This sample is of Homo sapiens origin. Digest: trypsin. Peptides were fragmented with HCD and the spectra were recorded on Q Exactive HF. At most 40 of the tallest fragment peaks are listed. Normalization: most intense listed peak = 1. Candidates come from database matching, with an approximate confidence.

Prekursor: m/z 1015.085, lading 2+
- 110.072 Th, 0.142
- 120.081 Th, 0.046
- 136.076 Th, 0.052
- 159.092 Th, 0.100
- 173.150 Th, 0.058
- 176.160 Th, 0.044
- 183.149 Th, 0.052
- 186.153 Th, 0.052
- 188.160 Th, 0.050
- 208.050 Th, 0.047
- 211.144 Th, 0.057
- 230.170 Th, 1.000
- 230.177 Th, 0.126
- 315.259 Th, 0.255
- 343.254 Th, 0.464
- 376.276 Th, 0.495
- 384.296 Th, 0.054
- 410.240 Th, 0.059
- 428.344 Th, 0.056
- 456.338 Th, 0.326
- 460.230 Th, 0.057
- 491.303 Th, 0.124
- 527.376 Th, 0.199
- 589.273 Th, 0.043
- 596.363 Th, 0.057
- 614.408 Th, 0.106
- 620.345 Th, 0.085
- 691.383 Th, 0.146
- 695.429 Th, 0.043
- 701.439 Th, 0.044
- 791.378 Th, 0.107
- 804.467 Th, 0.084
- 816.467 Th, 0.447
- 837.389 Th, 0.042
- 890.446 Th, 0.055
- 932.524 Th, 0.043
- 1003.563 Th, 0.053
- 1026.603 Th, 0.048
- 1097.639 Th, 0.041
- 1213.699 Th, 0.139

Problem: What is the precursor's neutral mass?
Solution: By the relation M = (m/z − 1.00728) × 2, M is 2028.155 Da.

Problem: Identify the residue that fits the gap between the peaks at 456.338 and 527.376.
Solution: Observed 71.038, residue mass 71.037, matched to alanine (A).

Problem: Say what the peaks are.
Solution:
mz,ion
183.149,internal-PL-CO
211.144,internal-PL
230.170,whole tag
315.259,a1
343.254,b1
376.276,y1
410.240,internal-PLAQ
428.344,a2
456.338,b2
491.303,y2
527.376,b3
614.408,b4
620.345,y3
691.383,y4
701.439,b5
804.467,y5
816.467,b6
932.524,y6
1003.563,y7
1026.603,b8
1097.639,b9
1213.699,y9

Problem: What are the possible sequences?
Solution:
#1 [+229.1629]-LLASSDPLAQIAEDK[+229.1629], near certain, 99%

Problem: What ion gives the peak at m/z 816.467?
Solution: Peak at m/z 816.467, assigned b6: the first 6 residues (LLASSD), charge 1+.

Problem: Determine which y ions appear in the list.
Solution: y1, y2, y3, y4, y5, y6, y7 and y9.